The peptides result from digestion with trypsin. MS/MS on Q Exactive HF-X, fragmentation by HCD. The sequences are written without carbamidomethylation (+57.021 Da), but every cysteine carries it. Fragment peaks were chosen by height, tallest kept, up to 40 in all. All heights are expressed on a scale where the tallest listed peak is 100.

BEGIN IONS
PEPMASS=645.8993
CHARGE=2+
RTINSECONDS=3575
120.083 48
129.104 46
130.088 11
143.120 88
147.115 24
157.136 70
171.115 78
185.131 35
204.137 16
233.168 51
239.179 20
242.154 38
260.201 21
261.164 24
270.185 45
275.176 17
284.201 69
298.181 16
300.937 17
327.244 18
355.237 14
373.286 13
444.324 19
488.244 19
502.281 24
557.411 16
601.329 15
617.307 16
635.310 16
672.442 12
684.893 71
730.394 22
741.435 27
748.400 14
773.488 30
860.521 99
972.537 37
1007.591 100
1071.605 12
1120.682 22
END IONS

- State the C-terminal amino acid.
  Lysine, symbol K.

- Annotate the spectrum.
  147.115,y1 +K
260.201,y2 +I
373.286,y3 +I
444.324,y4 +A
557.411,y5 +I
672.442,y6 +D
773.488,y7 +T
860.521,y8 +S
1007.591,y9 +F
1120.682,y10 +I
171.115,b2 +GI
284.201,b3 +I
129.104,y1-H2O
130.088,y1-NH3
143.120,a2
157.136,internal IA-CO
185.131,internal IA
233.168,internal IF-CO
261.164,internal IF
120.083,imm. F

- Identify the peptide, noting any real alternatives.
  GIIFSTDIAIIK (99%)